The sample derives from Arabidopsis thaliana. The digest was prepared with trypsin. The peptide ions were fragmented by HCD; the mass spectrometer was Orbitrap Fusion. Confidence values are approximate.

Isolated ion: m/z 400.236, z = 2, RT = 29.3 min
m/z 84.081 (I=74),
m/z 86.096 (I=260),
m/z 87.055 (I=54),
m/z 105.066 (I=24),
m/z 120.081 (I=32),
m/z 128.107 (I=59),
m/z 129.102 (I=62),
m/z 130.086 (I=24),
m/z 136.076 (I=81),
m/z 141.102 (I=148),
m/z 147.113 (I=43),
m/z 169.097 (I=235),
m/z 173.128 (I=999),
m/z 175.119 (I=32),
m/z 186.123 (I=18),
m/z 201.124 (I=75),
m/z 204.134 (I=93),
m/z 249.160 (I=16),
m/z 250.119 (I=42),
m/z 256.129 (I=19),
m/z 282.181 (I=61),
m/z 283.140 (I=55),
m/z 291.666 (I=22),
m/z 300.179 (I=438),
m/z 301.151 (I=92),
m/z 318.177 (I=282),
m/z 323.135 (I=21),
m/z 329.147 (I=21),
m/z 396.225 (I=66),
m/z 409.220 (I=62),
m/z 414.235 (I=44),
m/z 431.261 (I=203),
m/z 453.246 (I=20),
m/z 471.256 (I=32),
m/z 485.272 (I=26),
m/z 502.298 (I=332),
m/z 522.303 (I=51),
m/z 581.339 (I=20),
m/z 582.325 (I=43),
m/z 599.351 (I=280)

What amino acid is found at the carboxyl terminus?
K = lysine.

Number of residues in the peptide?
Residue count: 8.

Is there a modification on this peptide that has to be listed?
Modifications to report: none.

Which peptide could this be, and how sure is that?
SIPAINGK
P(correct): 99%

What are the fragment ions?
84.081 = Imm-K-NH3; 86.096 = Imm-L/I; 87.055 = Imm-N; 129.102 = y1-H2O; 130.086 = y1-NH3; 141.102 = internal-PA-CO; 147.113 = y1; 169.097 = internal-PA; 173.128 = a2; 186.123 = y2-H2O; 201.124 = b2; 204.134 = y2; 282.181 = internal-IPA; 291.666 = y6-NH3++; 300.179 = y6++; 301.151 = y3-NH3; 318.177 = y3; 396.225 = internal-PAIN; 414.235 = y4-NH3; 431.261 = y4; 453.246 = internal-PAING; 485.272 = y5-NH3; 502.298 = y5; 582.325 = y6-NH3; 599.351 = y6

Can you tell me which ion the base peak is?
The m/z 173.128 peak is a2, meaning the first 2 residues (SI), charge 1+, minus CO.

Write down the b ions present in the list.
b2.

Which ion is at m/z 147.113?
For m/z 147.113, the assignment is y1: the last residue (K), charge 1+.